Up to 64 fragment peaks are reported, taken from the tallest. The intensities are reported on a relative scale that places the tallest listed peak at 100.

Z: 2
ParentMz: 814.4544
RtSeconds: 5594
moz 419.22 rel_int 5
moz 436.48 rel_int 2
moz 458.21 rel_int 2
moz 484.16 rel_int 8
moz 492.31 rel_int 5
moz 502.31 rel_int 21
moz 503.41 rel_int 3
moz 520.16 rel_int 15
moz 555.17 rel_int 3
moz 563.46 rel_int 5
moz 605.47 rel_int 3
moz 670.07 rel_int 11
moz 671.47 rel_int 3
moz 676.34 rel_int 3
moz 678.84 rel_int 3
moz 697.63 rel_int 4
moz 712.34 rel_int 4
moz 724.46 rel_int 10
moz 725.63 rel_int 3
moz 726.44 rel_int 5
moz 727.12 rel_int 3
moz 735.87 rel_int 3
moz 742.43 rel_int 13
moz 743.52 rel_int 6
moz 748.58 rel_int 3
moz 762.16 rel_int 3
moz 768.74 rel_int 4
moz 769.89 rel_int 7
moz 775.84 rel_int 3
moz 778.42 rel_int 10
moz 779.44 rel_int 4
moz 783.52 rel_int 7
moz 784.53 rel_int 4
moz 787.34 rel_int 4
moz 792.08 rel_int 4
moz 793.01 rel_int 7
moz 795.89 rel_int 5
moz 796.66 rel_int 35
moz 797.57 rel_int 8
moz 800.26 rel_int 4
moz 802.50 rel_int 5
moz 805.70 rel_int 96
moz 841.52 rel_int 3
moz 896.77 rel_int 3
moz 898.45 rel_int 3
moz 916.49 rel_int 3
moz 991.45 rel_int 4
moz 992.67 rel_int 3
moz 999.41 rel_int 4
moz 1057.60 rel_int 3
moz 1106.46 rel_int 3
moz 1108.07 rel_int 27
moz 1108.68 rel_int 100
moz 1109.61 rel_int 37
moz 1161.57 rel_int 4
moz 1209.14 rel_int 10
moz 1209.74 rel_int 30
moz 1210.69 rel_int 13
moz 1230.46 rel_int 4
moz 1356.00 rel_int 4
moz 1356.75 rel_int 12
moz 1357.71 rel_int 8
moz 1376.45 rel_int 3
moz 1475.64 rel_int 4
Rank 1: TGLFTPDLAFEAIVK[+6.0201]
How sure: 99%
Calculated mass: 1626.8964 Da
Share of listed intensity explained: 60%
Taxon: Mus musculus
Measured neutral mass: 1626.894 Da
Stretches of unproven order: T1-L3, P6-L8, F10-E11, A12-K15
Fragment annotation: 1108.68 y10+; 805.70 parent-H2O++; 1109.61 y10+ M+1; 1209.74 y11+; 502.31 b5-H2O+; 520.16 b5+; 1210.69 y11+ M+1; 1356.75 y12+; 670.07 y12-H2O++; 1357.71 y12+ M+1; 783.52 y7+; 492.31 a5+; 419.22 b4+; 712.34 y6+; 784.53 y7+ M+1; 898.45 b9-H2O+; 916.49 b9+; 605.47 y11++; 503.41 b5-H2O+ M+1; 436.48 y4+

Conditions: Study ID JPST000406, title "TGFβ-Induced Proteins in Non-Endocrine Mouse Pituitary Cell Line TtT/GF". The sample under study is from Mus musculus. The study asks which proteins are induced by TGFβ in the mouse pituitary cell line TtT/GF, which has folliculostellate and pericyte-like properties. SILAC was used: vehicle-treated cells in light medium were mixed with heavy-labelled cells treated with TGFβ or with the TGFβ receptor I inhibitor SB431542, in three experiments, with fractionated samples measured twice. Conditions of this sample: strain: TtT/GF; material: cultured cells; silac mix: vehicle (light) and SB431542 TGFβ receptor I inhibitor (heavy); fraction: fraction 3. Proteins were subjected to digestion with trypsin. Source instrument: LTQ Orbitrap. Low-resolution MS/MS; allow 0.5 m/z on fragment masses.